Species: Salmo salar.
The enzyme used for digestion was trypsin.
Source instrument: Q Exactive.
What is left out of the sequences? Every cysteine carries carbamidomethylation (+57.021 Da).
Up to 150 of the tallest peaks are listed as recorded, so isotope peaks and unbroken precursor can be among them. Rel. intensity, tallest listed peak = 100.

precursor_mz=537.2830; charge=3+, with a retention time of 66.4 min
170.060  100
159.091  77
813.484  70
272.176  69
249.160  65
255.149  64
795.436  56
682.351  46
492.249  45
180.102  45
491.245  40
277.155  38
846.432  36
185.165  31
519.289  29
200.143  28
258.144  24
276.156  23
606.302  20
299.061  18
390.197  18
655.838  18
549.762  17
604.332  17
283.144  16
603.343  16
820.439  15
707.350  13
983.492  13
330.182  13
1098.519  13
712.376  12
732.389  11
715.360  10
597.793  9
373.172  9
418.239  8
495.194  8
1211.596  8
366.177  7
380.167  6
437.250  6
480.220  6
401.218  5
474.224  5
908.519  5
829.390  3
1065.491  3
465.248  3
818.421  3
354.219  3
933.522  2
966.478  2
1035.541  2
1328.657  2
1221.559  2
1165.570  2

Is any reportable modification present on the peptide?
No, none to report.

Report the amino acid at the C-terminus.
Residue: lysine (K).

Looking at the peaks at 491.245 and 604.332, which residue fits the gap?
The gap amounts to 113.087; the matching residue is leucine or isoleucine (L/I) at residue mass 113.084.

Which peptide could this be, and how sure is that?
#1 WLVLDHNQITNEK (99%)

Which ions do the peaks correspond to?
y2 276.156
y3 390.197
y4 491.245
y5 604.332
y6 732.389
y7 846.432
y8 983.492
y8++ 492.249
y9 1098.519
y9++ 549.762
y10 1211.596
y10++ 606.302
y11++ 655.838
y12++ 712.376
y2-H2O 258.144
y3-NH3 373.172
y4-NH3 474.224
y6-NH3 715.360
y10-NH3++ 597.793
a2 272.176
int. LDH 366.177
int. HNQ 380.167
int. VLDH 465.248
int. LDHN 480.220
int. DHNQ 495.194
imm. W 159.091
Probably mixed in: YLLYTSVGR, charge 2, m/z 536.29; its peaks: b2 277.155, y4 418.239, y5 519.289, y6 682.351, y7 795.436, y8 908.519